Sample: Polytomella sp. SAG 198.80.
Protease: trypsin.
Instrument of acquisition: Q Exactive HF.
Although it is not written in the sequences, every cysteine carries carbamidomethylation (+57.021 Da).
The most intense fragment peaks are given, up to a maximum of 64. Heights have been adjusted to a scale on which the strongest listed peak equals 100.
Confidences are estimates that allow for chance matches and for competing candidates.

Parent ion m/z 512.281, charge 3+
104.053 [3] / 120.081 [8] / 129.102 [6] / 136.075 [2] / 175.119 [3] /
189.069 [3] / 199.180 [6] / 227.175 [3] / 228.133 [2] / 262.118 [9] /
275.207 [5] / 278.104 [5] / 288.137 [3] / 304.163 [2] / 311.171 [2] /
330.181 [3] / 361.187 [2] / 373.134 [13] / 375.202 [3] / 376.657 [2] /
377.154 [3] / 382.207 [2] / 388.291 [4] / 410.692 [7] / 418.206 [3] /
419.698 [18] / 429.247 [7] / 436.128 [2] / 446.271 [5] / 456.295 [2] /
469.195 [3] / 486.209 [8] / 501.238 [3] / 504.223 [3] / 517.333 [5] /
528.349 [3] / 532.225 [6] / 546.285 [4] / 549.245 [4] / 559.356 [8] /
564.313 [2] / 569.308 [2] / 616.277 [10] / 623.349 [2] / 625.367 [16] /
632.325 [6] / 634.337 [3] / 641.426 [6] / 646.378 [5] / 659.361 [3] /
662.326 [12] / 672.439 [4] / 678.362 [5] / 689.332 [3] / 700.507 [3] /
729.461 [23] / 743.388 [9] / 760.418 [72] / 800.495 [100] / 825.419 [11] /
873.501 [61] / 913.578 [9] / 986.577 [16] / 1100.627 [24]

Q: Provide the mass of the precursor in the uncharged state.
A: Computed: 1533.821 Da. Method: (m/z − 1.00728) × 3.

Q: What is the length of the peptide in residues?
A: It contains 13 residues.

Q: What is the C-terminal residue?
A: K, that is, lysine.

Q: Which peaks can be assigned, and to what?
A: y6+ at 760.418, y7+ at 873.501, y9+ at 1100.627, y8+ at 986.577, int. NEE at 373.134, b6+ at 662.326, int. FN at 262.118, y6-NH3+ at 743.388, F immonium at 120.081, b5-NH3+ at 532.225, int. II-CO at 199.180, y1-H2O+ at 129.102, y2+ at 275.207, y5+ at 646.378, y4+ at 517.333, y3+ at 388.291, b5+ at 549.245, b3+ at 288.137, int. II at 227.175, b2+ at 189.069, int. FNI at 375.202, M immonium at 104.053, a6+ at 634.337, int. GVFN at 418.206, int. NI at 228.133, int. GVF at 304.163, int. VFN at 361.187

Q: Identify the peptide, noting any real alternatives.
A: MGVFNIINEELKK
Estimated confidence: firm
Next best: none found

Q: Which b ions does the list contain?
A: b2, b3, b5 and b6.

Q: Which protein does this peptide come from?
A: Uncharacterized protein (PPAR00522_LOCUS8147, A0A6U0UXS4, Polytomella parva), residues 84 to 96.